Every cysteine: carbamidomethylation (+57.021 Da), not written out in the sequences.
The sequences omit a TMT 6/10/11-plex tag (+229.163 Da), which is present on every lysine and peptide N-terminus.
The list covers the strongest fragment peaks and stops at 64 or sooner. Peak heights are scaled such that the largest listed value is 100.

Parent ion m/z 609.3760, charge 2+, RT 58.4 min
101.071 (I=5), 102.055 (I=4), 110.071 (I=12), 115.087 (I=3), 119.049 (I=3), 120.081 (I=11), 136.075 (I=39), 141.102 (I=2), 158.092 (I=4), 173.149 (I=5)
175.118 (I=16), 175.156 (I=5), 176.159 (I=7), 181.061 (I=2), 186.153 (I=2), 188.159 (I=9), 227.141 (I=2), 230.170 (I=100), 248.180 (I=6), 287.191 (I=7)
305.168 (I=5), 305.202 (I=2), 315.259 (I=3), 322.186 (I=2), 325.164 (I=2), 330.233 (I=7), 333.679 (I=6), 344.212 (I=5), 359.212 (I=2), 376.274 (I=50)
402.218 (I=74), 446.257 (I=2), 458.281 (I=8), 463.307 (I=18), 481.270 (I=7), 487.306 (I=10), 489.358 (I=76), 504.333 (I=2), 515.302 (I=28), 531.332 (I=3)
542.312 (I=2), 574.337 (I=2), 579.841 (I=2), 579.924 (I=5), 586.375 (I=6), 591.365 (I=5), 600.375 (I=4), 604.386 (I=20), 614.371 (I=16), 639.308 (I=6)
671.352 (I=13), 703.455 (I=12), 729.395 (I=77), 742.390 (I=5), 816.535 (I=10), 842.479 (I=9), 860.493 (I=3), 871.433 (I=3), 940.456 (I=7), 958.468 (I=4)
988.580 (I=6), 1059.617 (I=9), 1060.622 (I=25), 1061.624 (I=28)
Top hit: GDIVDIK, probability 99%
Elemental formula: C49[13C]8H98N10[15N]2O16 | Calculated mass: 1216.7433 Da | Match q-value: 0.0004 | Precursor neutral mass: 1216.737 Da
Annotated peaks: tag ion 230.17, b1 287.19, y1 376.27, b2 402.22, a3 487.31, y2 489.36, b3 515.30, y3-H2O 586.38, parent-H2O^2 600.38, y3 604.39, b4 614.37, y4 703.46, b5 729.40, y5 816.54, b6 842.48

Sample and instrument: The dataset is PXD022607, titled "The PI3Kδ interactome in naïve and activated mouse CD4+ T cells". Derived from Mus musculus. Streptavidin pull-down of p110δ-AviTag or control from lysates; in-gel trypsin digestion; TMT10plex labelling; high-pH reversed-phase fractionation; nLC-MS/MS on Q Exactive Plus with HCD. Experimental condition: material: CD4+ T cell blasts; extract: streptavidin affinity purification; mixed: p110δ-AviTag vs control pull-down, unstimulated vs TCR-stimulated. Protease: trypsin. The instrument was Q Exactive Plus, and the fragmentation method was HCD.